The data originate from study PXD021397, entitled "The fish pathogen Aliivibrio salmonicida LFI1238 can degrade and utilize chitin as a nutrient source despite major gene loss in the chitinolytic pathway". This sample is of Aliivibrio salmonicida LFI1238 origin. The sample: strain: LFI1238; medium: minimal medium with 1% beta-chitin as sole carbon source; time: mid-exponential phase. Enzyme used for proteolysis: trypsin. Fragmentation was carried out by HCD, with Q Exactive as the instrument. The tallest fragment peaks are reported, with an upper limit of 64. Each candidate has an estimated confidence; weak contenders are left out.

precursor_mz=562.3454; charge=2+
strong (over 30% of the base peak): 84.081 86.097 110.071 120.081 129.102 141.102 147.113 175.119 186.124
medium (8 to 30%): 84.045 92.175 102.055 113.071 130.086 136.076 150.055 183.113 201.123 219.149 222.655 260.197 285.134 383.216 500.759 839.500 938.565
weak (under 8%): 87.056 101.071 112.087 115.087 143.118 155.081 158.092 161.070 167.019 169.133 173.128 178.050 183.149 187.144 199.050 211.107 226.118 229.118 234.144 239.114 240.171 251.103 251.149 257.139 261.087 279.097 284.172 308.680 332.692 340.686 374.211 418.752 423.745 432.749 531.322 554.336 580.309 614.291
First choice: K(+57.02)VELHTVIK
Probability correct: 0.80
Other possibilities: (+57.02)-KVELHTVIK (confidence 0.10)
Measured neutral mass: 1122.676 Da
Ion assignments (best match): 84.081 imm(K-NH3), 129.102 y1-H2O, 110.071 imm(H), 86.097 imm(L/I), 147.113 y1, 130.086 y1-NH3, 260.197 y2, 84.045 imm(E-H2O), 839.500 y7, 938.565 y8, 102.055 imm(E), 383.216 b6 2+, 423.745 b7-H2O 2+, 374.211 b6-H2O 2+, 432.749 b7 2+, 332.692 b5 2+